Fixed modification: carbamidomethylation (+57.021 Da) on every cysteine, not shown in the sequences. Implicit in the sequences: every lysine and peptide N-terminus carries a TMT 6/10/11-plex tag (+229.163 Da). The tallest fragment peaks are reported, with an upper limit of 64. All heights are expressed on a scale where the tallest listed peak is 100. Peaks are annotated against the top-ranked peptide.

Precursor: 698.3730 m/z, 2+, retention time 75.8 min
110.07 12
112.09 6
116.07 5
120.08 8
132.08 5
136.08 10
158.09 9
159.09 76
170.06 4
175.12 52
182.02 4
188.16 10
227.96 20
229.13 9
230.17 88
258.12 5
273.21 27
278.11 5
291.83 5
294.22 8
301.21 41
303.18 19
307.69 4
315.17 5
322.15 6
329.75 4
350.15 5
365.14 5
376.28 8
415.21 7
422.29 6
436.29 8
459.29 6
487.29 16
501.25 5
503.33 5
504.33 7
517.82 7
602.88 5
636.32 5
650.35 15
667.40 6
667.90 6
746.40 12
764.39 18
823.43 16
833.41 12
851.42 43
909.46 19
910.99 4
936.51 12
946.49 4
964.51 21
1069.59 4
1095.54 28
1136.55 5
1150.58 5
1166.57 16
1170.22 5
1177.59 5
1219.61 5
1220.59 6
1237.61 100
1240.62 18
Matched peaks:
230.17  cleaved tag
159.09  imm. W
175.12  y1
851.42  b6
301.21  b1
1095.54  y9
273.21  a1
964.51  b7
909.46  y8
764.39  b5
823.43  a6
487.29  b2
650.35  b3
833.41  b6-H2O
936.51  a7
746.40  y7
136.08  imm. Y
158.09  y1-NH3
229.13  y2-NH3
415.21  y3-NH3
459.29  a2
112.09  imm. R-NH3
322.15  internal WY-CO
315.17  internal GGSL
278.11  internal YGG
1150.58  b8
258.12  internal WA
365.14  internal YGGS
350.15  internal WY
946.49  b7-H2O
Peptide call: AWYGGSLWAR [confident, 99%]
Molecular formula: C64[13C]4H95N16[15N]O15
Error: +1.2 ppm
Explained intensity: 63%
Cleavages seen: 8 of 9
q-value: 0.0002
Source protein: EG:8D8.1 protein (fs(1)N, O76904)
Location: 1548-1557
Organism: Drosophila melanogaster
Precursor neutral mass: 1394.731 Da

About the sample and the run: Species of origin: Drosophila melanogaster. The sample: material: embryos; time: 18-24 h after egg laying; extract: anti-HA immunoprecipitation; mixed conditions: BRWD3-HA IP and Oregon-R control IP, 3 replicates each. Digestion enzyme: trypsin. Instrument and fragmentation method: Orbitrap Fusion, HCD.